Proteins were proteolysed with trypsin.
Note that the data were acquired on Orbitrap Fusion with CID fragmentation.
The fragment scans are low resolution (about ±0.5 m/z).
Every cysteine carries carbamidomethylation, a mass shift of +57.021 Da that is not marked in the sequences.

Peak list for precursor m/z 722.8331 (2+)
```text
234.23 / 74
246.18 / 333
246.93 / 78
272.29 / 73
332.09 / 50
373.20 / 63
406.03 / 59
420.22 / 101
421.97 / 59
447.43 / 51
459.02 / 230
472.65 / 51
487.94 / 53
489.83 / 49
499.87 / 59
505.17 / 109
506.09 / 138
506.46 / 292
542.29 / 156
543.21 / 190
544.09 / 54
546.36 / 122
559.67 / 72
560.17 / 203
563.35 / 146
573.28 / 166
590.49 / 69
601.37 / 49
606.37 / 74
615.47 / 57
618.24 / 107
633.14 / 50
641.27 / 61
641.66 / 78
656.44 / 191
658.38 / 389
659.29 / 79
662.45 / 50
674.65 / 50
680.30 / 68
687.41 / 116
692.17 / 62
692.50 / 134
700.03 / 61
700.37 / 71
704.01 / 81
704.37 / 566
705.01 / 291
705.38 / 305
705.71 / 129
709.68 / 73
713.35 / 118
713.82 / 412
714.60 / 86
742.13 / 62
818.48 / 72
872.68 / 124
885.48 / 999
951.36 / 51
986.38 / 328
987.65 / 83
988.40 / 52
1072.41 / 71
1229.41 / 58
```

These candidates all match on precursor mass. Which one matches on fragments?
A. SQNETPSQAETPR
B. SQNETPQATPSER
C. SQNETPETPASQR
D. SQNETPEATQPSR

Select A (SQNETPSQAETPR).

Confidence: 0.99
Assigned peaks:
y2	272.29
y3	373.20
b4	459.02
b5-H2O	542.29
b5-NH3	543.21
b5-NH3 isotope	544.09
b5	560.17
y5	573.28
y11^2	615.47
p-H2O^2	713.82
y8	885.48
y9	986.38
b10	1072.41
y11	1229.41